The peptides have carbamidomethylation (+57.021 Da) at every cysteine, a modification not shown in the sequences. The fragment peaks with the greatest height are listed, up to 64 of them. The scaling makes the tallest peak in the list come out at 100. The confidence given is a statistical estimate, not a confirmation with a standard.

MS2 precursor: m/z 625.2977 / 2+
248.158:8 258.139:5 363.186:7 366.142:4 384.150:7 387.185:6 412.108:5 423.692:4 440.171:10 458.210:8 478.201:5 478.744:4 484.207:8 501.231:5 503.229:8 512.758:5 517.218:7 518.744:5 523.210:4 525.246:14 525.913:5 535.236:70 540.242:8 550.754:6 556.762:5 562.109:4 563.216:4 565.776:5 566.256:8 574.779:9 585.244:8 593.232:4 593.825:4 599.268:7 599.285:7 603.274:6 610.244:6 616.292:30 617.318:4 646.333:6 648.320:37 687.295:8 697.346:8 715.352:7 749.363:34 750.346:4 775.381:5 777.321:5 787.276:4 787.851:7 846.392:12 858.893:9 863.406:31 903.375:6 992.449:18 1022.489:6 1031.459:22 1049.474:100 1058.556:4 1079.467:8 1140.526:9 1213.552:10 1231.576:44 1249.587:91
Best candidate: TVGENTLGDDTK
Confidence: 0.99
Mods: none
Formula: C50H84N14O23
Precursor error: -2.0 ppm
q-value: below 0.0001
Species: Saccharomyces cerevisiae
Precursor neutral mass: 1248.581 Da
Fragment matches: y2 248.158; y3 363.186; b4 387.185; y8-NH3²⁺ 423.692; b5-NH3 484.207; b5 501.231; y5-H2O 517.218; y10²⁺ 525.246; y5 535.236; y11-H2O²⁺ 565.776; y11-NH3²⁺ 566.256; y11²⁺ 574.779; b6-NH3 585.244; prec-H2O²⁺ 616.292; y6 648.320; b7-H2O 697.346; b7 715.352; y7 749.363; y8-NH3 846.392; y8 863.406; y9 992.449; y10-H2O 1031.459; y10 1049.474; prec 1249.587

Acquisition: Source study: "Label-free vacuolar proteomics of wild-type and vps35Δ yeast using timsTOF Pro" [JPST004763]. The origin of the sample is Saccharomyces cerevisiae. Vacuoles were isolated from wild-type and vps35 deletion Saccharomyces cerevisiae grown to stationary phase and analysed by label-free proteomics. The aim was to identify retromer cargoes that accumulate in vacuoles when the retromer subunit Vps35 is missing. Experimental condition: strain: BY4741; material: isolated vacuoles; genotype: vps35 deletion; time: stationary phase. Proteins were cut into peptides with trypsin. Mass spectrometer used: timsTOF Pro.